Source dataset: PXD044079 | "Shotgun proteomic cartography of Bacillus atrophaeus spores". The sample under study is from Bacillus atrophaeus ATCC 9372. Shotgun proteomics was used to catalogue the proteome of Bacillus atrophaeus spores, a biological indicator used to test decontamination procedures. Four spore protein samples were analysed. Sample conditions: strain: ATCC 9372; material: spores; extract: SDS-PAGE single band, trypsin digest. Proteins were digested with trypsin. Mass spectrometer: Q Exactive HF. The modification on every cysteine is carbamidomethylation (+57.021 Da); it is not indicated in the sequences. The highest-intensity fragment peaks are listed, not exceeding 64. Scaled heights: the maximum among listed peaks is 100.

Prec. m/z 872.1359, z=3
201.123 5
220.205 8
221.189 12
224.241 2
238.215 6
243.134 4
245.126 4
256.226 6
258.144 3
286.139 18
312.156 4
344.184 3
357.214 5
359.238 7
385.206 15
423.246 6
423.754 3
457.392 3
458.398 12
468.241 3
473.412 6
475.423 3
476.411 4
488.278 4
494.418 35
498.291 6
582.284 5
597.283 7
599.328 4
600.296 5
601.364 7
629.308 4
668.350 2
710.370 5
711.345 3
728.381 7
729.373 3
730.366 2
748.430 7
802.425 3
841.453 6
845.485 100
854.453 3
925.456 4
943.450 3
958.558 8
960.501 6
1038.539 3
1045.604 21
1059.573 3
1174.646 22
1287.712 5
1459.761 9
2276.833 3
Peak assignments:
* 359.24 = y(3)
* 488.28 = y(4)
* 601.36 = y(5)
* 748.43 = y(6)
* 845.49 = y(7)
* 423.25 = y(7)²⁺
* 958.56 = y(8)
* 1045.60 = y(9)
* 1174.65 = y(10)
* 1287.71 = y(11)
* 1459.76 = y(13)
* 286.14 = b(3)
* 385.21 = b(4)
* 498.29 = b(5)
* 599.33 = b(6)
* 728.38 = b(7)
* 841.45 = b(8)
* 710.37 = b(7)-H2O
* 1038.54 = b(11)-H2O
* 258.14 = a(3)
* 357.21 = a(4)
* 201.12 = int TV
* 243.13 = int EI
* 245.13 = int PF
Peptide matches: {"ADVVITEIGGTVGDIESLPFLEAIR": "confident"}
Modifications: none; Calculated mass: 2613.3901 Da; Precursor error: -1.6 ppm; From protein: CTP synthase (pyrG, A0ABN3ZDM4); Protein positions: 135-159; Taxon: Bacillus atrophaeus; Residues whose order the peaks leave open: A1-V3, G9-V12, G13-D14, A23-R25